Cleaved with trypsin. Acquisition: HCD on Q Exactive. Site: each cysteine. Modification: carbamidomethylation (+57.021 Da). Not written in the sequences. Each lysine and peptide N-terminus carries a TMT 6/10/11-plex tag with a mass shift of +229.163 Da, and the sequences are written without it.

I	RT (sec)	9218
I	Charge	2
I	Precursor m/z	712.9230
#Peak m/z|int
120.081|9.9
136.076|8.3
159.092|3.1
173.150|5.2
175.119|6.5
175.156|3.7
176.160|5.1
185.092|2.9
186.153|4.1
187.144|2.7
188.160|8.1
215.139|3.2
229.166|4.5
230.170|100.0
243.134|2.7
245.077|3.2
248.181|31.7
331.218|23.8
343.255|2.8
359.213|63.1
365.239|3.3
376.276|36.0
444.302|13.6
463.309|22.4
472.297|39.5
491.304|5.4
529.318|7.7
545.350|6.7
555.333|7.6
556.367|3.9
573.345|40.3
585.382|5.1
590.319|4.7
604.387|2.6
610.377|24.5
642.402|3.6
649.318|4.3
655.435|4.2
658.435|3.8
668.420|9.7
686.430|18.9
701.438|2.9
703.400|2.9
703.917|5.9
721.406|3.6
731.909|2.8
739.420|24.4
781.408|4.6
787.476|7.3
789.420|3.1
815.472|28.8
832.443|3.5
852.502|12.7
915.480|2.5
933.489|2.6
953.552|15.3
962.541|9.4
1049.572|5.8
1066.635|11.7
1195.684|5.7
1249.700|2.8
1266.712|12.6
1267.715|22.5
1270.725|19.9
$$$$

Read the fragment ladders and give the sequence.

The precursor's neutral mass is 1423.831 Da, given m/z 712.9230 and charge 2+.

y ions, from the C-terminus, starting at water plus a proton (19.018):
y1 376.276: +357.258 = K(+229.16)
y2 463.309: +87.033 = S
y3 610.377: +147.068 = F
y4 739.420: +129.043 = E
y5 852.502: +113.082 = L/I
y6 953.552: +101.050 = T
y7 1066.635: +113.083 = L/I
From the last y ion to the intact peptide (MH+): 358.20 = E with the terminal +229.16

Reading from the N-terminal end, the b series starts at a proton (1.007):
b1 359.213: +358.206 = E with the terminal +229.16
b2 472.297: +113.084 = L/I
b3 573.345: +101.048 = T
b4 686.430: +113.085 = L/I
b5 815.472: +129.042 = E
b6 962.541: +147.069 = F
b7 1049.572: +87.031 = S
(MH+ - H2O) less the final b ion: 357.26 = K(+229.16)

The peptide matched here is ELTIEFSK; its mass is calculated as 1423.833 Da. Note that the steps do not separate L from I.

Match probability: 0.99
Assigned peaks:
230.17,intact tag
359.21,b1
573.35,b3
472.30,b2
376.28,y1
815.47,b5
610.38,y3
739.42,y4
331.22,a1
463.31,y2
686.43,b4
953.55,y6
444.30,a2
852.50,y5
1066.64,y7
120.08,F immonium
668.42,b4-H2O
962.54,b6
555.33,b3-H2O
787.48,a5
545.35,a3
703.92,precursor-H2O²⁺
1049.57,b7
658.44,a4
721.41,y4-H2O
215.14,internal-LT
243.13,internal-IE
187.14,internal-LT-CO